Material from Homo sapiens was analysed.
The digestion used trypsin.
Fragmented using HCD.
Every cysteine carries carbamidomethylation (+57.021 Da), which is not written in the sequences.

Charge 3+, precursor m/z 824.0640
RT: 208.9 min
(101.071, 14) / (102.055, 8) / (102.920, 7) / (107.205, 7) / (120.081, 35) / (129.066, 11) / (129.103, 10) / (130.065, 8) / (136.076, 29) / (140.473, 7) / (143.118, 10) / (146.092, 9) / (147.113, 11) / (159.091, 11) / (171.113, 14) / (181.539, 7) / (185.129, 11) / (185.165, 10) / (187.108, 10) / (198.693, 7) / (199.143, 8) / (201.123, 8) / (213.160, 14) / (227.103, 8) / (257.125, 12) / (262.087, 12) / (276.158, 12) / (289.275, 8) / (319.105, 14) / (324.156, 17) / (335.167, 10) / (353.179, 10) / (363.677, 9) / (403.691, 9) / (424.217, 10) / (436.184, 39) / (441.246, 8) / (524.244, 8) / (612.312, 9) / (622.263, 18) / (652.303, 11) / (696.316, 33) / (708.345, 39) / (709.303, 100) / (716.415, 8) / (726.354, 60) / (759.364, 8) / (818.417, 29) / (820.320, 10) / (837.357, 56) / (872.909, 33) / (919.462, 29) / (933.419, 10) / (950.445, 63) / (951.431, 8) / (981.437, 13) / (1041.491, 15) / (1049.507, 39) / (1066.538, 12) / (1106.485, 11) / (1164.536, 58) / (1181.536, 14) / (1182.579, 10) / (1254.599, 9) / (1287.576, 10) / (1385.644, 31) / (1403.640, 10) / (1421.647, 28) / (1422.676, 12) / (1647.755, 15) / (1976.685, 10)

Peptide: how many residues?
It contains 23 residues.

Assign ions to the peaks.
ion	m/z
y1	147.113
y2	276.158
y3	436.184
y4	622.263
y5	709.303
y6	837.357
y7	950.445
y9	1164.536
y14	1647.755
y15²⁺	872.909
b2	257.125
b4	441.246
b6	612.312
b8	726.354
b11	1049.507
b15	1421.647
y1-H2O	129.103
y6-NH3	820.320
y7-NH3	933.419
b3-NH3	353.179
b4-NH3	424.217
b7-NH3	652.303
b8-H2O	708.345
b15-H2O	1403.640
a1	101.071
internal AG	129.066
internal LA	185.129
internal VL-CO	185.165
internal SL	201.123
internal VL	213.160
internal PE	227.103
internal PPE	324.156
imm(E)	102.055
imm(W)	159.091

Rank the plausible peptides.
QQLAGNGGPPEGSLDVLQSWCEK (confidence 0.99)